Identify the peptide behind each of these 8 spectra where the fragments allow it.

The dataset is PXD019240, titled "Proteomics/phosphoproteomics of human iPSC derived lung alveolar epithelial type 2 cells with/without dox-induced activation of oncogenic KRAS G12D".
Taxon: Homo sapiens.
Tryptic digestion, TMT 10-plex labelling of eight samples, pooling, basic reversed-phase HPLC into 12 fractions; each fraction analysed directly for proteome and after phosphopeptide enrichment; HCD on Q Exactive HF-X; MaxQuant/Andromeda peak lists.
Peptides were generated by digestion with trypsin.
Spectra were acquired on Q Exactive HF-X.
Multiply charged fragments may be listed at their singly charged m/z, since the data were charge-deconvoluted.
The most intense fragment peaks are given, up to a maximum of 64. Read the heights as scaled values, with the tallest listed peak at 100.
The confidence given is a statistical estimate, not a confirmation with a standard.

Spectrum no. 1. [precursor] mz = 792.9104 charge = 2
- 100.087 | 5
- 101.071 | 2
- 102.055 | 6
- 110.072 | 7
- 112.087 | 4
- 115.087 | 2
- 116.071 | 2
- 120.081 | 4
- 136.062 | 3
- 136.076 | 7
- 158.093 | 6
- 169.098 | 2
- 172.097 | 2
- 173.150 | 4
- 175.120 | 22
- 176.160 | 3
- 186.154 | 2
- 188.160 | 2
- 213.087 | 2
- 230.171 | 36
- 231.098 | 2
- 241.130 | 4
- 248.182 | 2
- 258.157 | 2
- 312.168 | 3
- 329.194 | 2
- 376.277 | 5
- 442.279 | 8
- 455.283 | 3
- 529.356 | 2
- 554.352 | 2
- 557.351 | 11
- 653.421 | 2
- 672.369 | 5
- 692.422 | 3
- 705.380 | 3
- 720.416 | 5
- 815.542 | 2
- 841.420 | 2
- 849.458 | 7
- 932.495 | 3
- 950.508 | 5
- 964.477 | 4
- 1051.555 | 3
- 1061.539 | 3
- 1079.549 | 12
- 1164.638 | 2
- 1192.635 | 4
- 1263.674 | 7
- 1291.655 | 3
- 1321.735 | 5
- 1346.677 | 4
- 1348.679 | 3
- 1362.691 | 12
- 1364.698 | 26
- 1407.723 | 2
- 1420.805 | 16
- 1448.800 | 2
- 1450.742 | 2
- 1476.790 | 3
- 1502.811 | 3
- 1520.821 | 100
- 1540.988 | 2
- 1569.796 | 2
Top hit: (tmt)-VK(succ)YETELAM(ox)R 90%
Modified residues: a TMT 6/10/11-plex tag on the N-terminus, succinylation on K2 and oxidation on M9
Taxon: Homo sapiens
Ions assigned: y1+ +R = 175.120; b2+ +(tmt)-VK(succ) = 557.351; b3+ +Y = 720.416; b4+ +E = 849.458; b5+ +T = 950.508; b6+ +E = 1079.549; b7+ +L = 1192.635; b8+ +A = 1263.674; y1-NH3+ = 158.093; y2-CH4SO+ = 258.157; y3-CH4SO+ = 329.194; y4-CH4SO+ = 442.279; y6-CH4SO+ = 672.369; y8-CH4SO+ = 964.477; b5-H2O+ = 932.495; b6-H2O+ = 1061.539; a2+ = 529.356; a3+ = 692.422; a6+ = 1051.555; a7+ = 1164.638; E immonium = 102.055; R-NH3 immonium = 112.087; Y immonium = 136.076; intact tag = 230.171

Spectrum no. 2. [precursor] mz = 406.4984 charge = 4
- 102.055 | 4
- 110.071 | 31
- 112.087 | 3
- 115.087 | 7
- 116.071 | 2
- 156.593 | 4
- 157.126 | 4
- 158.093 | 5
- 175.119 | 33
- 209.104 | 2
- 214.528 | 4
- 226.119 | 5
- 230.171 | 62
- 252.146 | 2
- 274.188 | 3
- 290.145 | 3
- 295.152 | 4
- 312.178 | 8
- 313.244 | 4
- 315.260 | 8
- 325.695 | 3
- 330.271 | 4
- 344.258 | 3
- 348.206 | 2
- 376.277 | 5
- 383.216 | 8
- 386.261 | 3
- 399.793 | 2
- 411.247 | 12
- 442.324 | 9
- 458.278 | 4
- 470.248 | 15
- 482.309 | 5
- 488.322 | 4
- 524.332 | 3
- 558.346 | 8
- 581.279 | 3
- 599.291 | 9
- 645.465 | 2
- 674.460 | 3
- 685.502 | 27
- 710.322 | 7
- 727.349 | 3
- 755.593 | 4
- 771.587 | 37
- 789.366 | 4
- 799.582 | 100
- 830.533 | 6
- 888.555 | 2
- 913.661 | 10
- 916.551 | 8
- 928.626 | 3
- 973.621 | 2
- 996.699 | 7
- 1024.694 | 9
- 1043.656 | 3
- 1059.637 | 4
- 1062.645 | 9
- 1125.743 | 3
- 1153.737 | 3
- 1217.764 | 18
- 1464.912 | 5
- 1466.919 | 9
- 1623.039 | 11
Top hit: (tmt)-IVK(tmt)PQESAHR 99%
Modified residues: a TMT 6/10/11-plex tag on the N-terminus and a TMT 6/10/11-plex tag on K3
Taxon: Homo sapiens
Specificity: one end was not made by the enzyme
Ions assigned: y1+ +R = 175.119; y2+ +H = 312.178; y2++ = 156.593; y3+ +A = 383.216; y4+ +S = 470.248; y5+ +E = 599.291; y6+ +Q = 727.349; b2+ +(tmt)-IV = 442.324; b3+ +K(tmt) = 799.582; b5+ +PQ = 1024.694; b6+ +E = 1153.737; y1-NH3+ = 158.093; y2-NH3+ = 295.152; y5-H2O+ = 581.279; y6-NH3+ = 710.322; a1+ = 315.260; a3+ = 771.587; a5+ = 996.699; a6+ = 1125.743; internal AH = 209.104; internal PQ = 226.119; E immonium = 102.055; H immonium = 110.071; R-NH3 immonium = 112.087; intact tag = 230.171

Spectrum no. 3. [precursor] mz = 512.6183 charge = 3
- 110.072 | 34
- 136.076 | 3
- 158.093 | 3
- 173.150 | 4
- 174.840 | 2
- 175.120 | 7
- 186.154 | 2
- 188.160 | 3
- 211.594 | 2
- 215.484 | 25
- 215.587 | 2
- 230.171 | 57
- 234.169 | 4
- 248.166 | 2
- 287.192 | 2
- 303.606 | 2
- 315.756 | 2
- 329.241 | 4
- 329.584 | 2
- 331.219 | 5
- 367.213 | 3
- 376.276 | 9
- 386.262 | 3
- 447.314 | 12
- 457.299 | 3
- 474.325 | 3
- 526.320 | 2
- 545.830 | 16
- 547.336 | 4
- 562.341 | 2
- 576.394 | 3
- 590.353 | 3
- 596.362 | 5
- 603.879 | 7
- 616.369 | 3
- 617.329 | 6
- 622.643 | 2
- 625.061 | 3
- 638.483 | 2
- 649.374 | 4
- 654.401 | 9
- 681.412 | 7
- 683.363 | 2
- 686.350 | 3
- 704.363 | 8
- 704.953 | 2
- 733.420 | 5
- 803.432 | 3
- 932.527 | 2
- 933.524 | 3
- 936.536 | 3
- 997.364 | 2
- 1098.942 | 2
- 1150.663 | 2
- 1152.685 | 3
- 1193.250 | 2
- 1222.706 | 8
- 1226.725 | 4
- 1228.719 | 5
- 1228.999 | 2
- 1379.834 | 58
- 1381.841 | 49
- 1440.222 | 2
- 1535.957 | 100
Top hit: (tmt)-VAGC(cam)SVHK(tmt)GY 90%
Modified residues: a TMT 6/10/11-plex tag on the N-terminus, carbamidomethylation on C4 and a TMT 6/10/11-plex tag on K8
Taxon: Homo sapiens
Specificity: one end was not made by the enzyme
Ions assigned: y3+ +K(tmt)GY = 596.362; y4+ +H = 733.420; y4++ = 367.213; b1+ +(tmt)-V = 329.241; b3+ +AG = 457.299; b4+ +C(cam) = 617.329; b5+ +S = 704.363; b6+ +V = 803.432; b8++ +HK(tmt) = 649.374; b5-H2O+ = 686.350; H immonium = 110.072; Y immonium = 136.076; intact tag = 230.171

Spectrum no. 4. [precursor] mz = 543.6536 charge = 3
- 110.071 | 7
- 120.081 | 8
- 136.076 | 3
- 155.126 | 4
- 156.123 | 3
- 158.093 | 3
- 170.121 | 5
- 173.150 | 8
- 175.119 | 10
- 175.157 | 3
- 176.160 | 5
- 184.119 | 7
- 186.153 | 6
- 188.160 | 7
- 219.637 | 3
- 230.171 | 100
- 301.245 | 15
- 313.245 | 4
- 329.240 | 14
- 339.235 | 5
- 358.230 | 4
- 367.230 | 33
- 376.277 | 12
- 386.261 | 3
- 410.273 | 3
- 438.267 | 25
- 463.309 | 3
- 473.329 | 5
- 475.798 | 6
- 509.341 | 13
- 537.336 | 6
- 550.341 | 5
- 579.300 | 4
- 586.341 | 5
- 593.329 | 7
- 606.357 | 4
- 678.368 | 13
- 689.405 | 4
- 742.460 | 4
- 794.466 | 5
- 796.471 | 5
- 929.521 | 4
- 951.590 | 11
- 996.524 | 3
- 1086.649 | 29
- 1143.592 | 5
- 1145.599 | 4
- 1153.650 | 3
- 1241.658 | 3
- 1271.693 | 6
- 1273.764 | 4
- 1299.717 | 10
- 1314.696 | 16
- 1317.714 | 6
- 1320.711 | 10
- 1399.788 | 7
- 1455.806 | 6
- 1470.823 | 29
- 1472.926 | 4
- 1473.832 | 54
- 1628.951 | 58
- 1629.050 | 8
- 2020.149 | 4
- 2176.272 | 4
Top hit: (tmt)-VFSDK(tmt)GC(cam)K(tmt) selected as M+1 65%; else something else 35%
Ions assigned: y1+ +K(tmt) = 376.277; y3+ +GC(cam) = 593.329; y4++ +K(tmt) = 475.798; y7+ +FSD = 1299.717; b1+ +(tmt)-V = 329.240; b4+ +FSD = 678.368; a1+ = 301.245; F immonium = 120.081; intact tag = 230.171

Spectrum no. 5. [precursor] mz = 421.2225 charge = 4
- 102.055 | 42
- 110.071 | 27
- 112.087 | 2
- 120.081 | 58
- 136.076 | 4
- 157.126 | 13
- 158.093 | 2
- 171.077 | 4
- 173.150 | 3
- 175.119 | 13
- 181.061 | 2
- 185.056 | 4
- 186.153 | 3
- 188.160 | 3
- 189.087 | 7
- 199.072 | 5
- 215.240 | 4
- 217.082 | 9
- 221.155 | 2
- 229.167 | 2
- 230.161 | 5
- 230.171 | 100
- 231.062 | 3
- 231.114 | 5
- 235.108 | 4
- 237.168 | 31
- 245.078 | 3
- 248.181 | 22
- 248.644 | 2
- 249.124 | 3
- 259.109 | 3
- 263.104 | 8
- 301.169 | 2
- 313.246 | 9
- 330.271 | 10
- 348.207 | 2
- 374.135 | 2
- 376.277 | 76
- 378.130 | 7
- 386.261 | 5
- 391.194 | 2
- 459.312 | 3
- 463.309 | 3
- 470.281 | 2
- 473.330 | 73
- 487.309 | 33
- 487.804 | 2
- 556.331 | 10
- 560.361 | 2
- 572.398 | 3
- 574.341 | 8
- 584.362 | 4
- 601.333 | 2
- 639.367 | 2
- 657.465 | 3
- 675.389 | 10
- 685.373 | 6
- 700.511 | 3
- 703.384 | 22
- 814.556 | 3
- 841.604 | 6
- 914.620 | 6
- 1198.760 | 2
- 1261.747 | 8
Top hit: K(tmt)ESEFDDEPK(tmt) 70%; else (tmt)-KESEFDDEPK(tmt) 15%; else something else 15%
The site of the modification is ambiguous.
Taxon: Homo sapiens
Ions assigned for the leading candidate: y1+ +K(tmt) = 376.277; y2+ +P = 473.330; y2++ = 237.168; b2+ +K(tmt)E = 487.309; b3+ +S = 574.341; b4+ +E = 703.384; y3-H2O+ = 584.362; b2-NH3+ = 470.281; b3-H2O+ = 556.331; b4-H2O+ = 685.373; a1+ = 330.271; a2+ = 459.312; a4+ = 675.389; internal ES-CO = 189.087; internal ES-H2O = 199.072; internal ES = 217.082; internal DD = 231.062; internal FD-CO = 235.108; internal DE = 245.078; internal FD = 263.104; internal FDD = 378.130; E immonium = 102.055; F immonium = 120.081; intact tag = 230.171

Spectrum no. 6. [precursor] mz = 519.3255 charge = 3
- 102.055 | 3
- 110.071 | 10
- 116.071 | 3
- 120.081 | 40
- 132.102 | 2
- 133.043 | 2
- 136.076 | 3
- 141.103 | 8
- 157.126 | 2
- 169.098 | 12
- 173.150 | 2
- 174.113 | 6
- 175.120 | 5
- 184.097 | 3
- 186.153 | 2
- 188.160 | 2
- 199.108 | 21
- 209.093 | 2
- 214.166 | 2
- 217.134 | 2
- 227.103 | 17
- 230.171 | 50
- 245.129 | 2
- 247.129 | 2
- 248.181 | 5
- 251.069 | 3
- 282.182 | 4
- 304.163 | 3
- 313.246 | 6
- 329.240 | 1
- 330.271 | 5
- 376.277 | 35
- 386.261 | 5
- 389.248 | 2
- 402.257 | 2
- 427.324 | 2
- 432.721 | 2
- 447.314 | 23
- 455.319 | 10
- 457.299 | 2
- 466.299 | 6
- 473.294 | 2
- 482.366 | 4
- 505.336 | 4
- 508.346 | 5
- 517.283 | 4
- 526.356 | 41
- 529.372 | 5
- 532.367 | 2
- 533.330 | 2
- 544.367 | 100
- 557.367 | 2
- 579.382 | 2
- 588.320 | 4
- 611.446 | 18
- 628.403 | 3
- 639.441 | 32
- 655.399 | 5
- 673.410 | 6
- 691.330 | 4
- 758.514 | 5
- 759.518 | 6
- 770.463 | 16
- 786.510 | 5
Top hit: K(tmt)PALFPEPAK(tmt) 99%
Modified residues: a TMT 6/10/11-plex tag on K1 and a TMT 6/10/11-plex tag on K10
Taxon: Homo sapiens
Ions assigned: y1+ +K(tmt) = 376.277; y2+ +A = 447.314; y3+ +P = 544.367; y4+ +E = 673.410; y5+ +P = 770.463; b2+ +K(tmt)P = 455.319; b3+ +A = 526.356; b4+ +L = 639.441; b5+ +F = 786.510; y4-H2O+ = 655.399; b3-H2O+ = 508.346; a1+ = 330.271; a2+ = 427.324; a4+ = 611.446; a5+ = 758.514; internal PA-CO = 141.103; internal PA = 169.098; internal PE-CO = 199.108; internal PE-H2O = 209.093; internal FP-CO = 217.134; internal PE = 227.103; internal FP = 245.129; internal PAL = 282.182; E immonium = 102.055; F immonium = 120.081; intact tag = 230.171

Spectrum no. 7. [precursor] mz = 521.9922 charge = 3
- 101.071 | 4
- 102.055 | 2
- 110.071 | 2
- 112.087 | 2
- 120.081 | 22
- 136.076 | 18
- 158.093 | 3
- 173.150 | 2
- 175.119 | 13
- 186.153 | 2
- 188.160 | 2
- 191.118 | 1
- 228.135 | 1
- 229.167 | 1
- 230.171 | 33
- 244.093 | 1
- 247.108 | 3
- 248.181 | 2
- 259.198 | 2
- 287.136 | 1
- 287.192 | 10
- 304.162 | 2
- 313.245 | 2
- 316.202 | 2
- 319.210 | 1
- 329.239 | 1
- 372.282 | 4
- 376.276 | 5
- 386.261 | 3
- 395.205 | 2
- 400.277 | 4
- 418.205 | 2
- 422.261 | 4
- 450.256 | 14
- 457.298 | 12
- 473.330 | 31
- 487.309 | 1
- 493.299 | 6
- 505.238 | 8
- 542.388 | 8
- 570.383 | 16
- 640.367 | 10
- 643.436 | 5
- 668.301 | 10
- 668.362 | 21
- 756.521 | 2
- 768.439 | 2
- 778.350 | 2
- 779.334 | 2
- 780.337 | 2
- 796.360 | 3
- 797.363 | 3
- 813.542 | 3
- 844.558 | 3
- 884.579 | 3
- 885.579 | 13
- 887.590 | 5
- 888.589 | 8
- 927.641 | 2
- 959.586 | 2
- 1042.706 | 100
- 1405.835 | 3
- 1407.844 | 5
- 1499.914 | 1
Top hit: (tmt)-VK(tmt)IGALEGYR 50%; else (tmt)-GYK(tmt)LLINER 20%; else something else 30%
The evidence is split between these peptides.
Ions assigned for the leading candidate: y1+ +R = 175.119; y3+ +GY = 395.205; b1+ +(tmt)-V = 329.239; b5+ = 927.641; y1-NH3+ = 158.093; E immonium = 102.055; R-NH3 immonium = 112.087; Y immonium = 136.076; intact tag = 230.171

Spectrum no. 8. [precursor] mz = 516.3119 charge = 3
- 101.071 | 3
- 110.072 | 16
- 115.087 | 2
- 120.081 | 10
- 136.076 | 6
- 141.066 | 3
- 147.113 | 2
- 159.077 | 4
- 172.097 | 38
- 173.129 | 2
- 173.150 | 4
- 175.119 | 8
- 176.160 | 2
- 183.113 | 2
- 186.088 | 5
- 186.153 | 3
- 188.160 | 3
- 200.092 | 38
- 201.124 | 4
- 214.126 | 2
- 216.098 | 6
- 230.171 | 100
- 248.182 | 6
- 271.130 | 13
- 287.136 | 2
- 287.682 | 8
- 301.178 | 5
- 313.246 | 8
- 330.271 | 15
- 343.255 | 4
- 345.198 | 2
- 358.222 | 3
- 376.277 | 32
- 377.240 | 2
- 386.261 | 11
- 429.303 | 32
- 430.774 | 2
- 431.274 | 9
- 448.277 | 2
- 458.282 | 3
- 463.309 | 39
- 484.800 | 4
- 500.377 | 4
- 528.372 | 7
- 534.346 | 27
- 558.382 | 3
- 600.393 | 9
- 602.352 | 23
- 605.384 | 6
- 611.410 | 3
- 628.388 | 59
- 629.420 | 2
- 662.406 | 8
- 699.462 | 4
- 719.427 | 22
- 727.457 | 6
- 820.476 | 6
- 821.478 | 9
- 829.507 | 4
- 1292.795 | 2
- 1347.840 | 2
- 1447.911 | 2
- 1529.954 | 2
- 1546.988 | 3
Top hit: (tmt)-VAK(succ)VTGGAASK(tmt) 90%
Modified residues: a TMT 6/10/11-plex tag on the N-terminus, succinylation on K3 and a TMT 6/10/11-plex tag on K11
Taxon: Homo sapiens
Ions assigned: y1+ +K(tmt) = 376.277; y2+ +S = 463.309; y3+ +A = 534.346; y4+ +A = 605.384; y5+ +G = 662.406; y6+ +G = 719.427; y7+ +T = 820.476; b3+ +(tmt)-VAK(succ) = 628.388; b4+ +V = 727.457; a3+ = 600.393; a4+ = 699.462; internal GGA = 186.088; internal TGG = 216.098; internal TGGA = 287.136; intact tag = 230.171